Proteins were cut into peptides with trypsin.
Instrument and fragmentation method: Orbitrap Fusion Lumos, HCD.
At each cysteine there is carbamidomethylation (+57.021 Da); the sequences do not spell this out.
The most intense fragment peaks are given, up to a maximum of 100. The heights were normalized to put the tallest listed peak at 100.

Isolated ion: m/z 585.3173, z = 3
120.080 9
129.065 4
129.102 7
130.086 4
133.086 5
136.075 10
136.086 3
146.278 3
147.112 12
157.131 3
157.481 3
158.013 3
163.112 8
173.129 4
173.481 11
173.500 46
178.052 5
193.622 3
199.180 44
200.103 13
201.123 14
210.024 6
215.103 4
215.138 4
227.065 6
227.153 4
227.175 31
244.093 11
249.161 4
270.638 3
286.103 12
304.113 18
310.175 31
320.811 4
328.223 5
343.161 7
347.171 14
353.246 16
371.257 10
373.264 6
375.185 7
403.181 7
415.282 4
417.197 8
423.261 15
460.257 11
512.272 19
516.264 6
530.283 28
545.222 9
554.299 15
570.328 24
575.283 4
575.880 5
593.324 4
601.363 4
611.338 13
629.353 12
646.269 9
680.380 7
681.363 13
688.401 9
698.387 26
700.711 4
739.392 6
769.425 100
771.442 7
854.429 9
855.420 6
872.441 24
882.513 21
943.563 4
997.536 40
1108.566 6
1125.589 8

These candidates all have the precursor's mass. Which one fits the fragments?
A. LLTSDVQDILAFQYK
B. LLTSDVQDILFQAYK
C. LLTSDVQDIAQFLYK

Option C. b and y ions that find a matching peak: 11 for A, 11 for B and 14 for C.

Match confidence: very high
Explained peaks: y6 = 769.425, a2 = 199.180, y8 = 997.536, y2 = 310.175, b2 = 227.175, b5 = 530.283, y5 = 698.387, b8 = 872.441, y4 = 570.328, y7 = 882.513, b5-H2O = 512.272, TSD internal = 304.113, y9-H2O^2 = 554.299, y3 = 423.261, AQF internal = 347.171, AQ internal = 200.103, y5-NH3 = 681.363, b6-H2O = 611.338, b6 = 629.353, y1 = 147.112, TSD-H2O internal = 286.103, QD internal = 244.093, IAQF internal = 460.257, imm. Y = 136.075, b8-H2O = 854.429, imm. F = 120.080, LTSD internal = 417.197, y9 = 1125.589, TSDV internal = 403.181, y1-H2O = 129.102, DVQ internal = 343.161, b8-NH3 = 855.420, y9-NH3 = 1108.566, b7-H2O = 739.392, b3 = 328.223, y1-NH3 = 130.086, DV internal = 215.103, LT internal = 215.138